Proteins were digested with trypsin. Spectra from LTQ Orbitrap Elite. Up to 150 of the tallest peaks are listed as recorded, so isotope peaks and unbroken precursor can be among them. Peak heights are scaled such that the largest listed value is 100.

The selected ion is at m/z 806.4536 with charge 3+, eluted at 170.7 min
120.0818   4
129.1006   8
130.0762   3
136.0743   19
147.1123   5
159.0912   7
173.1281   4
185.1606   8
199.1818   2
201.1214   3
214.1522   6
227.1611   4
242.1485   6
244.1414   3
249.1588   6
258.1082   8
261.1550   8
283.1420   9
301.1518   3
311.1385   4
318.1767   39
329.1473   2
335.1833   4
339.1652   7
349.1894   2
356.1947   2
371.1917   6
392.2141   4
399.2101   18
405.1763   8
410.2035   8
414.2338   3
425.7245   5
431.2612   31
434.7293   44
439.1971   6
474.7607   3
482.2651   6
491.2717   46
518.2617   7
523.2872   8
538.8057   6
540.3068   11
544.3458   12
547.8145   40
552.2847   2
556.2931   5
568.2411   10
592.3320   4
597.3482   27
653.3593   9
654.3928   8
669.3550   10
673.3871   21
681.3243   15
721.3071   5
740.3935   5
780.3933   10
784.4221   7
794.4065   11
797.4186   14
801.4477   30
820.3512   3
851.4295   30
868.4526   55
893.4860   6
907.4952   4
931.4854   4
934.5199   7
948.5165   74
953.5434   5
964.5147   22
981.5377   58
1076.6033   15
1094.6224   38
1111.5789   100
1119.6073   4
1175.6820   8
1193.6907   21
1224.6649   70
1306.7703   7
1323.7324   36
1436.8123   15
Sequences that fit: {"QLNALEQALLVIYFQEIIGNK": "99%"}
PTMs: none; Theoretical neutral mass: 2416.3366 Da; Mass error: +1.0 ppm; Backbone bonds with an ion: 17 of 20; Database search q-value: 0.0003; Protein match: Uncharacterized protein (POCTA_138.1.T1070186, A0A8S1WZQ4); Position in protein: 1337-1357
Marked peaks: 147.1123 [y1], 261.1550 [y2], 318.1767 [y3], 431.2612 [y4], 544.3458 [y5], 673.3871 [y6], 801.4477 [y7], 948.5165 [y8], 474.7607 [y8^2], 1111.5789 [y9], 556.2931 [y9^2], 1224.6649 [y10], 1323.7324 [y11], 1436.8123 [y12], 242.1485 [b2], 356.1947 [b3], 669.3550 [b6], 797.4186 [b7], 868.4526 [b8], 981.5377 [b9], 1094.6224 [b10], 1193.6907 [b11], 1306.7703 [b12], 129.1006 [y1-18], 301.1518 [y3-17], 414.2338 [y4-17], 784.4221 [y7-17], 931.4854 [y8-17], 653.3593 [y11-18^2], 339.1652 [b3-17], 410.2035 [b4-17], 523.2872 [b5-17], 780.3933 [b7-17], 851.4295 [b8-17], 964.5147 [b9-17], 1076.6033 [b10-18], 1175.6820 [b11-18], 214.1522 [a2], 953.5434 [a9], 258.1082 [internal EQ], 283.1420 [internal YF-28], 311.1385 [internal YF], 329.1473 [internal EQA], 371.1917 [internal LEQ], 405.1763 [internal FQE], 439.1971 [internal YFQ], 518.2617 [internal FQEI], 552.2847 [internal IYFQ], 568.2411 [internal YFQE], 120.0818 [immonium F], 136.0743 [immonium Y]